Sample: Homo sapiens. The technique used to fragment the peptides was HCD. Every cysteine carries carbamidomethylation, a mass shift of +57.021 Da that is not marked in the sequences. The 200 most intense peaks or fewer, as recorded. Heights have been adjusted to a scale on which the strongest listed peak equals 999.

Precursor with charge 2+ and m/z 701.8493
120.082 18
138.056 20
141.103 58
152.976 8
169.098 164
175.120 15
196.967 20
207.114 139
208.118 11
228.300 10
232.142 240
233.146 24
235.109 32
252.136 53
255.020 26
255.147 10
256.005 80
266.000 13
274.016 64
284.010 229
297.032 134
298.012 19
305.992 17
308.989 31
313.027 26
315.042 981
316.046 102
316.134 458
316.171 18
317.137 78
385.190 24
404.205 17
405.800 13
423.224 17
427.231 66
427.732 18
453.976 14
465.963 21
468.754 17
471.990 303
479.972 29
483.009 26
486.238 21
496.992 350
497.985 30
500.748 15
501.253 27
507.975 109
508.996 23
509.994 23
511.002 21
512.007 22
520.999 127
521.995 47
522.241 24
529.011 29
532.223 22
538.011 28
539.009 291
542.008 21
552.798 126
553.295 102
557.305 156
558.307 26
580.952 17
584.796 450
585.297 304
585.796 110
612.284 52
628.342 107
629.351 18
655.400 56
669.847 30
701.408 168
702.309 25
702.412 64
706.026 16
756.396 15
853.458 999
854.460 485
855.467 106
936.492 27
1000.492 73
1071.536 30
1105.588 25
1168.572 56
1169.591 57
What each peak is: imm(F) = 120.082 | y1 = 175.120 | a2 = 207.114 | a2 iso1 = 208.118 | y2 = 232.142 | y2 iso1 = 233.146 | b2 = 235.109 | internal PAM[+15.9949] = 316.134 | internal PAM[+15.9949] iso1 = 317.137 | b4-H2O = 385.190 | y8 2+ = 427.231 | y8 2+ iso1 = 427.732 | y9-CH4SO 2+ = 468.754 | b5-CH4SO = 486.238 | y9 2+ = 500.748 | b5-H2O = 532.223 | y11-CH4SO 2+ = 552.798 | y11-CH4SO 2+ iso1 = 553.295 | y5 = 557.305 | y5 iso1 = 558.307 | y11 2+ = 584.796 | y11 2+ iso1 = 585.297 | y11 2+ iso2 = 585.796 | internal PAM[+15.9949]PQA = 612.284 | y6 = 628.342 | y6 iso1 = 629.351 | prec-CH4SO 2+ = 669.847 | y7 = 756.396 | y8 = 853.458 | y8 iso1 = 854.460 | y8 iso2 = 855.467 | y9-CH4SO = 936.492 | y9 = 1000.492 | y10 = 1071.536 | y11 = 1168.572
Candidate peptides: {"SFPAM[+15.9949]PQAPIDGR": "99%"}
Calculated mass: 1401.6711 Da
Error: +9.2 ppm
Matched intensity: 52%
Bonds covered: 9 of 12
From protein: Transcription factor ETV7 (ETV7, Q9Y603)
Residues: 207-219
Residues the ladder does not order: S1-F2, P9-D11